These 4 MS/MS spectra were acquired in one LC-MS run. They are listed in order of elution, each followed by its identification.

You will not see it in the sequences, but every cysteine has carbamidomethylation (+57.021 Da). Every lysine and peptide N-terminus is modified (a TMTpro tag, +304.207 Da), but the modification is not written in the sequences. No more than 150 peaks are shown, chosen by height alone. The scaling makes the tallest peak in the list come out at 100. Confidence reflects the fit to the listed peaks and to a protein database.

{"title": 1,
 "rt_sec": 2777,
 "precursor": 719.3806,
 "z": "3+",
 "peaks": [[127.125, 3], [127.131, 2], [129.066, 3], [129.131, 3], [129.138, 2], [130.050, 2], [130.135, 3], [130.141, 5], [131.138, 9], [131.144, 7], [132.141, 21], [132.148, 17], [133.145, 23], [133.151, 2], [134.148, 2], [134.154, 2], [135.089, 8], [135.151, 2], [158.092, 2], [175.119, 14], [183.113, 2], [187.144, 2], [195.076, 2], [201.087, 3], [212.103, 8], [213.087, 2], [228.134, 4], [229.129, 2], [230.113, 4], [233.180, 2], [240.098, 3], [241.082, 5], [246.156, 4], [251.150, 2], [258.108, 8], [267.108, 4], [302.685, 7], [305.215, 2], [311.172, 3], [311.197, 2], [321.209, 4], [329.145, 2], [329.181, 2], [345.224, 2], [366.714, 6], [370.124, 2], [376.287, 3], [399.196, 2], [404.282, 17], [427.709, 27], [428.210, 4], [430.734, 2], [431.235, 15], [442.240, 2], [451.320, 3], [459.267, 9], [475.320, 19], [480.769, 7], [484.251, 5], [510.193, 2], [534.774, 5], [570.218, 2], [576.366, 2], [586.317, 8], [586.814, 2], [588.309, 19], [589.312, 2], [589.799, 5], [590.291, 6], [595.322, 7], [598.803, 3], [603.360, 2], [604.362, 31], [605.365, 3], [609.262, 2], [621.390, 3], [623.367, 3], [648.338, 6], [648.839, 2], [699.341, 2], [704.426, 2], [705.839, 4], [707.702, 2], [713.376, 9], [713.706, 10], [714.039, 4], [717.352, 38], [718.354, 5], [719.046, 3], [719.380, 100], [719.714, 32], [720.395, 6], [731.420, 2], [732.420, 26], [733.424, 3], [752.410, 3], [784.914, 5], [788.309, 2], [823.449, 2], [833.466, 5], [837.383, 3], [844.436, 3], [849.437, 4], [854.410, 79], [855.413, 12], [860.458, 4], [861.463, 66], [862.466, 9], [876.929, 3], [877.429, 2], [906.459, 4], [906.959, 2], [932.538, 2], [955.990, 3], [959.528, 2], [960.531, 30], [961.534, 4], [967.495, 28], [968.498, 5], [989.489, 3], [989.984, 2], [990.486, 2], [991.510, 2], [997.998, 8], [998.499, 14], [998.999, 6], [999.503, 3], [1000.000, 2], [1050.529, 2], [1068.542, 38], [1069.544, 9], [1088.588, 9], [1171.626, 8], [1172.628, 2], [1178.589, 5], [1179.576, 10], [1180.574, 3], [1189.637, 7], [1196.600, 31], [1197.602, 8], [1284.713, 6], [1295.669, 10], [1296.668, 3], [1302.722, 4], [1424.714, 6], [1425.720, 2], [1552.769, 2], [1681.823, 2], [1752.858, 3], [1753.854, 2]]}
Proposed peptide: VAEQEVQTIHEENVAR (almost certain)
Measured neutral mass: 2155.120 Da
Annotated peaks:
mz,ion
127.125,reporter ion
127.131,reporter ion
129.131,reporter ion
129.138,reporter ion
130.135,reporter ion
130.141,reporter ion
131.138,reporter ion
131.144,reporter ion
132.141,reporter ion
132.148,reporter ion
133.145,reporter ion
133.151,reporter ion
134.148,reporter ion
134.154,reporter ion
135.151,reporter ion
158.092,y1-NH3
175.119,y1
201.087,int AE
212.103,int QT-H2O
228.134,int VQ
229.129,y2-NH3
230.113,int QT
240.098,int EQ-H2O
246.156,y2
251.150,int IH
258.108,int EQ
267.108,int HE
305.215,cleaved tag
311.172,int VQT-H2O
329.145,int AEQ
329.181,int VQT
345.224,y3
376.287,a1
404.282,b1
427.709,y7++
428.210,y7++ isotope
442.240,y4-NH3
459.267,y4
475.320,b2
484.251,y8++
510.193,int HEEN
534.774,y9++
576.366,a3
588.309,y5
589.312,y5 isotope
589.799,y10-H2O++
590.291,y10-NH3++
598.803,y10++
604.362,b3
605.365,b3 isotope
648.338,y11++
648.839,y11++ isotope
699.341,y6-H2O
704.426,a4
713.376,parent-H2O+++
713.706,parent-H2O+++ isotope
714.039,parent-H2O+++ 2nd isotope
717.352,y6
718.354,y6 isotope
719.380,parent+++
719.714,parent+++ isotope
732.420,b4
733.424,b4 isotope
784.914,b11++
833.466,a5
837.383,y7-NH3
844.436,b5-NH3
849.437,b12++
854.410,y7
855.413,y7 isotope
861.463,b5
862.466,b5 isotope
876.929,y15++
877.429,y15++ isotope
906.459,b13++
906.959,b13++ isotope
932.538,a6
955.990,b14++
960.531,b6
961.534,b6 isotope
967.495,y8
968.498,y8 isotope
991.510,b15++
1050.529,y9-H2O
1068.542,y9
1069.544,y9 isotope
1088.588,b7
1171.626,b8-H2O
1172.628,b8-H2O isotope
1178.589,y10-H2O
1179.576,y10-NH3
1180.574,y10-NH3 isotope
1189.637,b8
1196.600,y10
1197.602,y10 isotope
1284.713,b9-H2O
1295.669,y11
1296.668,y11 isotope
1302.722,b9
1424.714,y12
1425.720,y12 isotope
1552.769,y13
1681.823,y14
1752.858,y15
1753.854,y15 isotope

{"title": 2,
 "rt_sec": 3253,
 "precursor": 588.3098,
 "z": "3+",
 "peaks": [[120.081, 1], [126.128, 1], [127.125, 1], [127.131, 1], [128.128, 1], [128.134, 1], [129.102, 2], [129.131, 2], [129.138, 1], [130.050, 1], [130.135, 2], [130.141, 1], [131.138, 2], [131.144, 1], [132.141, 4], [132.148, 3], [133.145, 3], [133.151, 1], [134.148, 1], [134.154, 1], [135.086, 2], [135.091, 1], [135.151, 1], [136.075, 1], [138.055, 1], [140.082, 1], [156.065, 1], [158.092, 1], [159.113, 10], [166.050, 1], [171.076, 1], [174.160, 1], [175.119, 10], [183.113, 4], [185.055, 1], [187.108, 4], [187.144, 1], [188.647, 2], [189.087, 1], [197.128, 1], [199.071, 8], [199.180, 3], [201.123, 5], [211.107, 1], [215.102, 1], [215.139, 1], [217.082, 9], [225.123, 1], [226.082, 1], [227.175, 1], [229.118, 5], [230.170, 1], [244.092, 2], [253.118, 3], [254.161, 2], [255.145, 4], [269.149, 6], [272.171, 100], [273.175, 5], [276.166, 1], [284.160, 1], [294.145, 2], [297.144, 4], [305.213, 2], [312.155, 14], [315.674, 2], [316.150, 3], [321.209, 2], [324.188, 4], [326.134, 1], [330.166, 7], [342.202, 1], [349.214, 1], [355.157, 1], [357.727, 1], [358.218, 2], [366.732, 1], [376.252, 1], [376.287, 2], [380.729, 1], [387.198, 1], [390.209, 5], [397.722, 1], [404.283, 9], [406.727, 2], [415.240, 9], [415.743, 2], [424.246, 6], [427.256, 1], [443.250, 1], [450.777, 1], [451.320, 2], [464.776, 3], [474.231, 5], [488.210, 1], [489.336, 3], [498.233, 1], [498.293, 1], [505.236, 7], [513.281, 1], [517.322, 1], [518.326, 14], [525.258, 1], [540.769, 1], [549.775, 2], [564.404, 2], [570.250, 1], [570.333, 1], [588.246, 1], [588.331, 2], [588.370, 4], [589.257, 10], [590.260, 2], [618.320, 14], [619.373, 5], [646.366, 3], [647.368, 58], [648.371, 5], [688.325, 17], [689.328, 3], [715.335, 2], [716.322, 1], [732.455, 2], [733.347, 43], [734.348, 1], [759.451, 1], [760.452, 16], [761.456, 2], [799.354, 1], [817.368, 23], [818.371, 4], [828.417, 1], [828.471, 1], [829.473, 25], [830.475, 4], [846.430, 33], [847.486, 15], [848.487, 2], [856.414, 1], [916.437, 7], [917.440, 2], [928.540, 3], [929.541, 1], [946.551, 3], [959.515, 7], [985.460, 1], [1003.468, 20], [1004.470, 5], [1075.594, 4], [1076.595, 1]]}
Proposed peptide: VNEISVEVDSDPR (almost certain)
Measured neutral mass: 1761.908 Da
Annotated peaks:
mz,ion
126.128,reporter ion
127.125,reporter ion
127.131,reporter ion
128.128,reporter ion
128.134,reporter ion
129.131,reporter ion
129.138,reporter ion
130.135,reporter ion
130.141,reporter ion
131.138,reporter ion
131.144,reporter ion
132.141,reporter ion
132.148,reporter ion
133.145,reporter ion
133.151,reporter ion
134.148,reporter ion
134.154,reporter ion
135.151,reporter ion
158.092,y1-NH3
159.113,int SV-CO
175.119,y1
183.113,int IS-H2O
187.108,int SV
201.123,int IS
211.107,int VE-H2O
215.102,int VD
226.082,int NE-H2O
229.118,int VE
244.092,int NE
254.161,y2-H2O
255.145,y2-NH3
272.171,y2
273.175,y2 isotope
305.213,cleaved tag
312.155,int EIS-H2O
316.150,int SVE
330.166,int EIS
376.287,a1
387.198,y3
404.283,b1
474.231,y4
518.326,b2
549.775,y10-H2O++
619.373,a3
647.368,b3
648.371,b3 isotope
688.325,y6
689.328,y6 isotope
732.455,a4
760.452,b4
761.456,b4 isotope
799.354,y7-H2O
817.368,y7
818.371,y7 isotope
829.473,b5-H2O
830.475,b5-H2O isotope
847.486,b5
848.487,b5 isotope
916.437,y8
917.440,y8 isotope
928.540,b6-H2O
929.541,b6-H2O isotope
946.551,b6
985.460,y9-H2O
1003.468,y9
1004.470,y9 isotope
1075.594,b7
1076.595,b7 isotope

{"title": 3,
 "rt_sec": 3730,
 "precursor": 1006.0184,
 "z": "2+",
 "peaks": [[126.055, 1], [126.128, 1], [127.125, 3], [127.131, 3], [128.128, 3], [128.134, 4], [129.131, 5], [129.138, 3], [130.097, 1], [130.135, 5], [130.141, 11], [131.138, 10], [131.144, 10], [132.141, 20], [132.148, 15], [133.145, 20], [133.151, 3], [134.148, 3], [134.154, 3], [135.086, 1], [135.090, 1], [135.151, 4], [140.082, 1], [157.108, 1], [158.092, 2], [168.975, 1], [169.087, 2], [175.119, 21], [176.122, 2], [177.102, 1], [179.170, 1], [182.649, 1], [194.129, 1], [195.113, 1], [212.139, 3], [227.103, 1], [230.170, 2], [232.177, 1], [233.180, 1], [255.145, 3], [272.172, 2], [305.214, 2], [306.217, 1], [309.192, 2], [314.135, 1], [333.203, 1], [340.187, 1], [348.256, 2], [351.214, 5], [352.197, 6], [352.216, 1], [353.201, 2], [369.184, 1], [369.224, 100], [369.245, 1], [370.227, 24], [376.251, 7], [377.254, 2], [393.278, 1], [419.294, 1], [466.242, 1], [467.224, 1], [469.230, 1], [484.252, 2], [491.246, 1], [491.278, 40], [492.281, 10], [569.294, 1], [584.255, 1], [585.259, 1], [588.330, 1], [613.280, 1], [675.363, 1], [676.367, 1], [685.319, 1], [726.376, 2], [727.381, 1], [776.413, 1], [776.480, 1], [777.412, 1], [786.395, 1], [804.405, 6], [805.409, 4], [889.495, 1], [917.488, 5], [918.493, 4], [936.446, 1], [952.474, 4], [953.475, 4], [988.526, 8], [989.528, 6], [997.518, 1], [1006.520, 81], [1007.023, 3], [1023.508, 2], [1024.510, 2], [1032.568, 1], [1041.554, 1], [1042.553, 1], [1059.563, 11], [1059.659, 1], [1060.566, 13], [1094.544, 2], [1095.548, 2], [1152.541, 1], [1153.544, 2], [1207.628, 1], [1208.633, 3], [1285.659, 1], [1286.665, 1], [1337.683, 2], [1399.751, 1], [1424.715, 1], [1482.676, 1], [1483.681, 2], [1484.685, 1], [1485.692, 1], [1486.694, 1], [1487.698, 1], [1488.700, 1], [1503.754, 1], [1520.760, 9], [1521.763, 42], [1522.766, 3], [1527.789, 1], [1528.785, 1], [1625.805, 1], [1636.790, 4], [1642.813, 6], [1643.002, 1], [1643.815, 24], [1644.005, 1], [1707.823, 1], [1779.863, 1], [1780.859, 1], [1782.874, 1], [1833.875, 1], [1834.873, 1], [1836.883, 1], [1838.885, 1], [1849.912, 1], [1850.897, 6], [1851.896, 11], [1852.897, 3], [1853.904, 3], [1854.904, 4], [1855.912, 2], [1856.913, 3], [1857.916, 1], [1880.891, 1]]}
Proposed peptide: ADPSELAAPELEDPPR (almost certain)
Measured neutral mass: 2010.022 Da
Annotated peaks:
mz,ion
126.128,reporter ion
127.125,reporter ion
127.131,reporter ion
128.128,reporter ion
128.134,reporter ion
129.131,reporter ion
129.138,reporter ion
130.135,reporter ion
130.141,reporter ion
131.138,reporter ion
131.144,reporter ion
132.141,reporter ion
132.148,reporter ion
133.145,reporter ion
133.151,reporter ion
134.148,reporter ion
134.154,reporter ion
135.151,reporter ion
157.108,y1-H2O
158.092,y1-NH3
175.119,y1
176.122,y1 isotope
195.113,int PP
227.103,int PE
255.145,y2-NH3
272.172,y2
305.214,cleaved tag
306.217,cleaved tag isotope
314.135,int PSE
340.187,int PEL
348.256,a1
351.214,y3-H2O
352.197,y3-NH3
352.216,y3-H2O isotope
353.201,y3-NH3 isotope
369.224,y3
370.227,y3 isotope
376.251,b1
377.254,b1 isotope
466.242,y4-H2O
467.224,y4-NH3
469.230,int PELE
484.252,y4
491.278,b2
492.281,b2 isotope
569.294,int PSELAA
584.255,int PELED
585.259,int PELED isotope
588.330,b3
675.363,b4
676.367,b4 isotope
726.376,y6
727.381,y6 isotope
776.413,a5
786.395,b5-H2O
804.405,b5
805.409,b5 isotope
889.495,a6
917.488,b6
918.493,b6 isotope
952.474,y8
953.475,y8 isotope
988.526,b7
989.528,b7 isotope
1023.508,y9
1041.554,b8-H2O
1042.553,b8-H2O isotope
1059.563,b8
1060.566,b8 isotope
1094.544,y10
1095.548,y10 isotope
1207.628,y11
1285.659,b10
1520.760,y14
1527.789,b12
1528.785,b12 isotope
1642.813,b13

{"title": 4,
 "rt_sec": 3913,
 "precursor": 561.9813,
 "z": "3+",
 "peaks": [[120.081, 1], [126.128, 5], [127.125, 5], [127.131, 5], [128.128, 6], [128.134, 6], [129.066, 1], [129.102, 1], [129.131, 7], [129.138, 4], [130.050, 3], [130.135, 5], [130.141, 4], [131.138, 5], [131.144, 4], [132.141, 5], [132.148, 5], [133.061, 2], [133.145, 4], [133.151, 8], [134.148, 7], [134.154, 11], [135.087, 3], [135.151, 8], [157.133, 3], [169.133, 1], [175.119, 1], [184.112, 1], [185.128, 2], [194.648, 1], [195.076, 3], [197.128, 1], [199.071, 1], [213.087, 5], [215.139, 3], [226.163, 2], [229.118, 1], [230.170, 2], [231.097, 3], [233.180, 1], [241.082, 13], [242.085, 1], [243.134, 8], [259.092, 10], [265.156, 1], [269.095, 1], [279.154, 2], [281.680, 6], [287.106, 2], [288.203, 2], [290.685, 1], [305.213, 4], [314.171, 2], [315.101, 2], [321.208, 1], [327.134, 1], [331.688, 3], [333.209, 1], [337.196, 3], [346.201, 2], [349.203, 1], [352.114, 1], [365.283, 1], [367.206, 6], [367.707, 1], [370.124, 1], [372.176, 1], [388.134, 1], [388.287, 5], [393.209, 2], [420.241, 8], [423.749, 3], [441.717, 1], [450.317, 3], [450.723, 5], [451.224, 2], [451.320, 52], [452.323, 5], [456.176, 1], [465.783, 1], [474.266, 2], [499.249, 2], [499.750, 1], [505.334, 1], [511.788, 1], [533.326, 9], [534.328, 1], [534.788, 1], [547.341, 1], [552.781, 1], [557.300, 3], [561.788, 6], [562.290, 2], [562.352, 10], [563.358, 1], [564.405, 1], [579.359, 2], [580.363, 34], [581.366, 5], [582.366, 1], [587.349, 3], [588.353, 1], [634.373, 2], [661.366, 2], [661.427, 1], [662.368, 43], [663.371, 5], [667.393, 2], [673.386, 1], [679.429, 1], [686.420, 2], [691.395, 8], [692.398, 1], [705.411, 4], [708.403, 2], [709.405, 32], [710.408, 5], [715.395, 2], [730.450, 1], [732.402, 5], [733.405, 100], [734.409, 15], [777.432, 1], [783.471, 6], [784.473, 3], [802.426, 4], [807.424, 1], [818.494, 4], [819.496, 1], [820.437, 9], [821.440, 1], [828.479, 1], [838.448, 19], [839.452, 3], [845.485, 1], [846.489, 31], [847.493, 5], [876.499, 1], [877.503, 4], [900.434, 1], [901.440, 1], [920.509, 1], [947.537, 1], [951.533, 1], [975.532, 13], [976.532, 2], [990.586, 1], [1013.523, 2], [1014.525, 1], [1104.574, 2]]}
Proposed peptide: DLEALEEEK (almost certain)
Measured neutral mass: 1682.922 Da
Annotated peaks:
mz,ion
126.128,reporter ion
127.125,reporter ion
127.131,reporter ion
128.128,reporter ion
128.134,reporter ion
129.131,reporter ion
129.138,reporter ion
130.135,reporter ion
130.141,reporter ion
131.138,reporter ion
131.144,reporter ion
132.141,reporter ion
132.148,reporter ion
133.145,reporter ion
133.151,reporter ion
134.148,reporter ion
134.154,reporter ion
135.151,reporter ion
157.133,int AL-CO
185.128,int AL
215.139,int LE-CO
226.163,y1++
231.097,int EE-CO
241.082,int EE-H2O
242.085,int EE-H2O isotope
243.134,int LE
259.092,int EE
281.680,y2-H2O++
290.685,y2++
305.213,cleaved tag
314.171,int LEA
346.201,y3-H2O++
370.124,int EEE-H2O
372.176,int LEE
388.134,int EEE
420.241,b1
451.320,y1
452.323,y1 isotope
505.334,a2
511.788,y6++
533.326,b2
534.328,b2 isotope
562.352,y2-H2O
563.358,y2-H2O isotope
580.363,y2
581.366,y2 isotope
582.366,y2 2nd isotope
634.373,a3
662.368,b3
663.371,b3 isotope
691.395,y3-H2O
692.398,y3-H2O isotope
705.411,a4
709.405,y3
710.408,y3 isotope
715.395,b4-H2O
733.405,b4
734.409,b4 isotope
818.494,a5
819.496,a5 isotope
820.437,y4-H2O
821.440,y4-H2O isotope
828.479,b5-H2O
838.448,y4
839.452,y4 isotope
846.489,b5
847.493,b5 isotope
947.537,a6
951.533,y5
975.532,b6
976.532,b6 isotope
1104.574,b7

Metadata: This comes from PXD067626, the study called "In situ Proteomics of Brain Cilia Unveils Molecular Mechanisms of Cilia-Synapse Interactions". The sample is from Mus musculus. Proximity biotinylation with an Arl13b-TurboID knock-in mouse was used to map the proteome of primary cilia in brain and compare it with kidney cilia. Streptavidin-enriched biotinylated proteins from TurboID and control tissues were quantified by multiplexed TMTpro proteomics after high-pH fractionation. Experimental condition: extract: streptavidin-enriched biotinylated proteins; fraction: fraction 1. The proteins underwent trypsin digestion. Dissociation method: HCD.